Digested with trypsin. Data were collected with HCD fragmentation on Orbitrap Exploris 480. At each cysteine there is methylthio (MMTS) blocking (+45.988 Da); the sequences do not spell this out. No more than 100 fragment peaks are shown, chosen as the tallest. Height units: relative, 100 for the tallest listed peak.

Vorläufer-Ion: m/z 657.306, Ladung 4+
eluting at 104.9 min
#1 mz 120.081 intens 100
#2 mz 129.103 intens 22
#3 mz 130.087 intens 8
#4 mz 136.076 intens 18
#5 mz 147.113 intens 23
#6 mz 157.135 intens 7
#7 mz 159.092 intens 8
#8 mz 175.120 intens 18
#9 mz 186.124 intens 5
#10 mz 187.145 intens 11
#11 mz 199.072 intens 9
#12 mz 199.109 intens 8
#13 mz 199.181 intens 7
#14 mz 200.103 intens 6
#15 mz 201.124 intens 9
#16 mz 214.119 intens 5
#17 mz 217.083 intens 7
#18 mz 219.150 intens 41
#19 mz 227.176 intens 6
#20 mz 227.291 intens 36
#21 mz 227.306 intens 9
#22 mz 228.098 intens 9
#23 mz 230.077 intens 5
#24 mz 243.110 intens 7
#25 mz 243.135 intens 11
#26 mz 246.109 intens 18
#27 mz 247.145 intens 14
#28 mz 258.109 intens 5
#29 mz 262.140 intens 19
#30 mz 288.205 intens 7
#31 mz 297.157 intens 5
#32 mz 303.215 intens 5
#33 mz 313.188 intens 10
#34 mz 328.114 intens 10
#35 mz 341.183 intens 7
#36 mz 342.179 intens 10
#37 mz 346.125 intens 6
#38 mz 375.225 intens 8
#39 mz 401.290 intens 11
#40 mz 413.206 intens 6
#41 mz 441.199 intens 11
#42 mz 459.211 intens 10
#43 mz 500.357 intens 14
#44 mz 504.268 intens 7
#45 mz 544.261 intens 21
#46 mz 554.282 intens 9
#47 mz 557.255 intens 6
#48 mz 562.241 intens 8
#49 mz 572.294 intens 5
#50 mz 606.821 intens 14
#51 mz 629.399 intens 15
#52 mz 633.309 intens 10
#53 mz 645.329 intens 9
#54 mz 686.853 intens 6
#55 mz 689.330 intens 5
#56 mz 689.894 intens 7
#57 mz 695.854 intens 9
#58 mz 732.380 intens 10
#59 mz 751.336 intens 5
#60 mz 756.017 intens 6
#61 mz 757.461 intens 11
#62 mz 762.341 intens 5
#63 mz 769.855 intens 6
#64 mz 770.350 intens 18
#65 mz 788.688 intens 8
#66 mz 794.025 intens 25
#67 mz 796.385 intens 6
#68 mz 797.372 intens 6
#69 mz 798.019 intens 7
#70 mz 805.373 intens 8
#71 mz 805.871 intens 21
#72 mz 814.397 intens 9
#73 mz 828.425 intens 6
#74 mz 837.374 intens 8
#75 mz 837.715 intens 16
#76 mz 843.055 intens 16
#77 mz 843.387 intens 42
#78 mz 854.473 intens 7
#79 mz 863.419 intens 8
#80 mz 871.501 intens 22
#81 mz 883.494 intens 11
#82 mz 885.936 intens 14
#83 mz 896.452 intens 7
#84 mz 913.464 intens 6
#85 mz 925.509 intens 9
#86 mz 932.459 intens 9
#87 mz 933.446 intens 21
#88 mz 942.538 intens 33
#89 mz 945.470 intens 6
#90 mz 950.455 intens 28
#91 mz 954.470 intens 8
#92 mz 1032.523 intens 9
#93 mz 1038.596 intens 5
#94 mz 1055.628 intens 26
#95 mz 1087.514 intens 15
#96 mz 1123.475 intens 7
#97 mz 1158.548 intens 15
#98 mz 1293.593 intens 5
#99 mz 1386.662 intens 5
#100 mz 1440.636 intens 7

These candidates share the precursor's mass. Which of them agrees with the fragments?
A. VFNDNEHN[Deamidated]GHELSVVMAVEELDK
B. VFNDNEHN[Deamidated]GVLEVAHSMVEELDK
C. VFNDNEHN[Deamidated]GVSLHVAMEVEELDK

B

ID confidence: 98%
Assigned peaks:
  147.113 y1
  262.140 y2
  375.225 y3
  504.268 y4
  633.309 y5
  732.380 y6
  863.419 y7
  950.455 y8
  1087.514 y9
  544.261 y9++
  1158.548 y10
  1386.662 y12
  828.425 y15++
  885.936 y16++
  954.470 y17++
  756.017 y20+++
  794.025 y21+++
  843.055 y22+++
  247.145 b2
  751.336 b20+++
  129.103 y1-H2O
  130.087 y1-NH3
  219.150 a2
  120.081 immonium F
  843.387 y22+++ iso1